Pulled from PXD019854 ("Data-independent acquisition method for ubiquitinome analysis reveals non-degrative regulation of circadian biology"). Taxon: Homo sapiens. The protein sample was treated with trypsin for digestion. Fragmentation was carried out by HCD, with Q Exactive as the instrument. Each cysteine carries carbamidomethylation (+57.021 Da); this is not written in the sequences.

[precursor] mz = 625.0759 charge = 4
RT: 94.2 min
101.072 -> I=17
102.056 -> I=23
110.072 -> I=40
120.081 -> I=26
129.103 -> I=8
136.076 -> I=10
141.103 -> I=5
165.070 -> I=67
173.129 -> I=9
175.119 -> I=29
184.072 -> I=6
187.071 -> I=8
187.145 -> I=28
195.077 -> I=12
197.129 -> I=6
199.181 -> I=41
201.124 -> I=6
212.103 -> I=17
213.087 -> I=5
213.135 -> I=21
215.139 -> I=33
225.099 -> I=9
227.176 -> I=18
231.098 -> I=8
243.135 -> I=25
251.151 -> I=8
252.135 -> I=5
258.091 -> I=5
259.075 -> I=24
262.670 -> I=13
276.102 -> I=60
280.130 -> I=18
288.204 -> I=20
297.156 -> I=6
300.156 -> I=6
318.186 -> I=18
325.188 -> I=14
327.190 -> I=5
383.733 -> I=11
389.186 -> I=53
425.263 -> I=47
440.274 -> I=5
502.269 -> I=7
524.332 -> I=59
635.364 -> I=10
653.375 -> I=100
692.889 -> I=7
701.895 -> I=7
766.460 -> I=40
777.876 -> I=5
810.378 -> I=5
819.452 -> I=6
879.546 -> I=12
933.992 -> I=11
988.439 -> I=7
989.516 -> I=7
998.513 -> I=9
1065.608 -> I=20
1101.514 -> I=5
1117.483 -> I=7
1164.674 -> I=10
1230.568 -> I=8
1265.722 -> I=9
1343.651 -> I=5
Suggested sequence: M(ox)QLLETEFSHTVGELIEVHLR
Certainty: very strong, 99%
Runners-up: none
Mods: oxidation on M1; Formula: C110H177N29O35S; Precursor mass error: +2.5 ppm; Bonds covered: 15 of 20; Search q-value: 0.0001; Source protein: Mitotic spindle assembly checkpoint protein MAD1 (MAD1L1, Q9Y6D9); Protein positions: 675-695; Protein's organism: Homo sapiens; Order taken from the database: M1-Q2, T6-S9, G13-E14
Explained peaks:
101.072 -> I=17 "imm(Q)"
102.056 -> I=23 "imm(E)"
110.072 -> I=40 "imm(H)"
120.081 -> I=26 "imm(F)"
129.103 -> I=8 "unassigned"
136.076 -> I=10 "unassigned"
141.103 -> I=5 "unassigned"
165.070 -> I=67 "unassigned"
173.129 -> I=9 "internal TV-CO"
175.119 -> I=29 "y1+"
184.072 -> I=6 "unassigned"
187.071 -> I=8 "internal GE"
187.145 -> I=28 "unassigned"
195.077 -> I=12 "unassigned"
197.129 -> I=6 "unassigned"
199.181 -> I=41 "internal LL-CO"
201.124 -> I=6 "internal TV"
212.103 -> I=17 "b2-CH4SO+"
213.087 -> I=5 "internal ET-H2O"
213.135 -> I=21 "y3++"
215.139 -> I=33 "internal LE-CO"
225.099 -> I=9 "internal SH"
227.176 -> I=18 "internal LL"
231.098 -> I=8 "internal ET"
243.135 -> I=25 "internal LE"
251.151 -> I=8 "internal HL"
252.135 -> I=5 "unassigned"
258.091 -> I=5 "b2-H2O+"
259.075 -> I=24 "b2-NH3+"
262.670 -> I=13 "y4++"
276.102 -> I=60 "b2+"
280.130 -> I=18 "unassigned"
288.204 -> I=20 "y2+"
297.156 -> I=6 "unassigned"
300.156 -> I=6 "internal GEL"
318.186 -> I=18 "y5-H2O++"
325.188 -> I=14 "b3-CH4SO+"
327.190 -> I=5 "y5++"
383.733 -> I=11 "y6++"
389.186 -> I=53 "b3+"
425.263 -> I=47 "y3+"
440.274 -> I=5 "y7++"
502.269 -> I=7 "b4+"
524.332 -> I=59 "y4+"
635.364 -> I=10 "y5-H2O+"
653.375 -> I=100 "y5+"
692.889 -> I=7 "y12-H2O++"
701.895 -> I=7 "y12++"
766.460 -> I=40 "y6+"
777.876 -> I=5 "unassigned"
810.378 -> I=5 "unassigned"
819.452 -> I=6 "unassigned"
879.546 -> I=12 "y7+"
933.992 -> I=11 "y16++"
988.439 -> I=7 "unassigned"
989.516 -> I=7 "y17-H2O++"
998.513 -> I=9 "y17++"
1065.608 -> I=20 "y9+"
1101.514 -> I=5 "unassigned"
1117.483 -> I=7 "unassigned"
1164.674 -> I=10 "y10+"
1230.568 -> I=8 "unassigned"
1265.722 -> I=9 "y11+"
1343.651 -> I=5 "unassigned"